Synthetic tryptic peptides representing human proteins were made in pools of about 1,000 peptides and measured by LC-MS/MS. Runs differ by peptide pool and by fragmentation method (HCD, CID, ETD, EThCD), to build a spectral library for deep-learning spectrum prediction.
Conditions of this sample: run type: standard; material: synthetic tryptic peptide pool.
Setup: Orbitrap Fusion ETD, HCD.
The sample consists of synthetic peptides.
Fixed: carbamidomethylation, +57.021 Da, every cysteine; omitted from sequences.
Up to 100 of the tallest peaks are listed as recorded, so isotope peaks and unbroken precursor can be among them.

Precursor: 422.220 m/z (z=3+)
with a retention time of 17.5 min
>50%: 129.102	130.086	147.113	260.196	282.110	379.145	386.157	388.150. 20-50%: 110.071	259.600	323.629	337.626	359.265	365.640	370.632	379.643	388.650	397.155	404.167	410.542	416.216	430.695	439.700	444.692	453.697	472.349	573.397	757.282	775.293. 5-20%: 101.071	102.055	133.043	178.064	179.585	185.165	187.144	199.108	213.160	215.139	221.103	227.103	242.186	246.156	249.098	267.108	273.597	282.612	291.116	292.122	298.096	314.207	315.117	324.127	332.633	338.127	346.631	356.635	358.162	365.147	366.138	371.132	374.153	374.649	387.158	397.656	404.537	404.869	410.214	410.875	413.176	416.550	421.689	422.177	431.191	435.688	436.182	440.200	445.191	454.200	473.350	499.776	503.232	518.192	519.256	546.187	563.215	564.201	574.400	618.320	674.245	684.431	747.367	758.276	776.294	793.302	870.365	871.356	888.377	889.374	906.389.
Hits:
* EHHCQTLVLK (99%)
Mods: only the fixed ones
Chemical formula: C54H89N17O16S
Theoretical neutral mass: 1263.6394 Da
Explained intensity: 62%
Bond coverage: 8 of 9
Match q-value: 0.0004
Identified fragments:
147.113 → y1
260.196 → y2
359.265 → y3
472.349 → y4
573.397 → y5
499.776 → y8^2
267.108 → b2
404.167 → b3
564.201 → b4
346.631 → b5^2
793.302 → b6
397.155 → b6^2
906.389 → b7
453.697 → b7^2
503.232 → b8^2
129.102 → y1-H2O
130.086 → y1-NH3
242.186 → y2-H2O
684.431 → y6-NH3
249.098 → b2-H2O
386.157 → b3-H2O
546.187 → b4-H2O
273.597 → b4-H2O^2
674.245 → b5-H2O
337.626 → b5-H2O^2
775.293 → b6-H2O
388.150 → b6-H2O^2
888.377 → b7-H2O
444.692 → b7-H2O^2
102.055 → a1
416.216 → precursor-H2O^3
185.165 → int(LV-CO)
187.144 → int(TL-CO)
213.160 → int(LV)
215.139 → int(TL)
298.096 → int(HC)
314.207 → int(TLV)
563.215 → int(HHCQ)
101.071 → imm Q
110.071 → imm H
133.043 → imm C(cam)
338.127 → b5-H2O^2+i
387.158 → b3-H2O+i
388.650 → b6-H2O^2+i
397.656 → b6^2+i
416.550 → precursor-H2O^3+i
445.191 → b7-H2O^2+i
454.200 → b7^2+i
473.350 → y4+i
574.400 → y5+i
776.294 → b6-H2O+i
889.374 → b7-H2O+i